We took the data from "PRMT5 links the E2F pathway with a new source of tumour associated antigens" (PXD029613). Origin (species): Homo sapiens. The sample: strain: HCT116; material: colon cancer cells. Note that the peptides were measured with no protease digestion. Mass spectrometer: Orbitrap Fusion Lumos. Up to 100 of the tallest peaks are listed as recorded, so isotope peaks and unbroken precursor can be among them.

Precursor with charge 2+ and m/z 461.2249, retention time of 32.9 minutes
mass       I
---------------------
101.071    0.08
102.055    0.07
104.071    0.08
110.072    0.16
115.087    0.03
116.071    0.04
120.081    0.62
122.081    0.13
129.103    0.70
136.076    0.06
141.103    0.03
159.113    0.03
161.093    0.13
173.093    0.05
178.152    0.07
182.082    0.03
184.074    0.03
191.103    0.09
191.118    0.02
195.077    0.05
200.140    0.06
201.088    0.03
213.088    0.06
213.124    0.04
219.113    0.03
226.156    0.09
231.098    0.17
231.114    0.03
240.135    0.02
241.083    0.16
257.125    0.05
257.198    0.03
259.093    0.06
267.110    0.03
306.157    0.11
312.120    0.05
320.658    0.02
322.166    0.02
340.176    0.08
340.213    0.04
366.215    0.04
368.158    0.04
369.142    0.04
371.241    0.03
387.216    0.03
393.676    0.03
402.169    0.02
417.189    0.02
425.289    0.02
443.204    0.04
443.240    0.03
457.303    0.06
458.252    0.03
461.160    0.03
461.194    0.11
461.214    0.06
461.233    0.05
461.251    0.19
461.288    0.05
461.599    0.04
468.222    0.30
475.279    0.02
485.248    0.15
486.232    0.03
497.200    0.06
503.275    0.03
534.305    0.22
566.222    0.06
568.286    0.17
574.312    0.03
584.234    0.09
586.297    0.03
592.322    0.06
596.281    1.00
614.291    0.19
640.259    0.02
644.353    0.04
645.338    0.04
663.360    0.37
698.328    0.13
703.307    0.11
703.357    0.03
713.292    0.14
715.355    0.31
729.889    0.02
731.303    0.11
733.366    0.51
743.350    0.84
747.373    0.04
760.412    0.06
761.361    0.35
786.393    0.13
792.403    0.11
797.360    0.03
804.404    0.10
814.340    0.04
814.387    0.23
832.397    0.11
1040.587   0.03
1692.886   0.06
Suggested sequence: EEARQFAA - 99%
Molecular formula: C39H60N12O14; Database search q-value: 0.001; Species: Homo sapiens
Ion assignments:
y2 161.093
y5 592.322
y6 663.360
y7 792.403
b2 259.093
b4 486.232
b5 614.291
b6 761.361
b7 832.397
b2-H2O 241.083
b3-H2O 312.120
b4-H2O 468.222
b5-H2O 596.281
b6-H2O 743.350
b7-H2O 814.387
a1 102.055
a2 231.098
a5 586.297
a6 733.366
a7 804.404
int EA-CO 173.093
int FA-CO 191.118
int EA 201.088
int FA 219.113
int EARQ 485.248
int ARQF 503.275
Imm-Q 101.071
Imm-F 120.081